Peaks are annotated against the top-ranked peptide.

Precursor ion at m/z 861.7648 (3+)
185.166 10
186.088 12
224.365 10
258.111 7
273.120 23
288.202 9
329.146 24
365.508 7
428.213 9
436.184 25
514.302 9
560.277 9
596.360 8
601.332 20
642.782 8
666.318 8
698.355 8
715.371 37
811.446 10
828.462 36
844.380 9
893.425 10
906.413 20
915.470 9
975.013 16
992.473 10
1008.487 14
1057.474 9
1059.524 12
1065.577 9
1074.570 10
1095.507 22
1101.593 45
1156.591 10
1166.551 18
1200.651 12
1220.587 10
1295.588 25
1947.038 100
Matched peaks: y2 +LR at 288.202, y4 +PE at 514.302, y5 +S at 601.332, y6 +N at 715.371, y7 +L at 828.462, y10 +SSV at 1101.593, y11 +V at 1200.651, y19 at 1947.038, y21(2+) +SN at 1074.570, b2 +[Carbamidomethyl]-TN at 273.120, b3 +Y at 436.184, b12(2+) at 642.782, y6-NH3 at 698.355, y7-NH3 at 811.446
Putative peptide: [Carbamidomethyl]-TNYSNPPTHGASVVSSVLNSPELR, probability 0.40

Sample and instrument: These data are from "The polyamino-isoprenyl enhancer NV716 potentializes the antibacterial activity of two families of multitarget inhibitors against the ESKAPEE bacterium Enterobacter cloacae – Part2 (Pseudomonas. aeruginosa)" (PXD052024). Organism(s): Pseudomonas aeruginosa BWHPSA046. Sample details: strain: PAO1; material: total cell lysate; extract: streptavidin enrichment of desthiobiotin-clicked proteins. The digestion used trypsin. Data acquired on Q Exactive Plus. Fragment peaks have been charge-reduced to 1+ wherever their charge could be determined.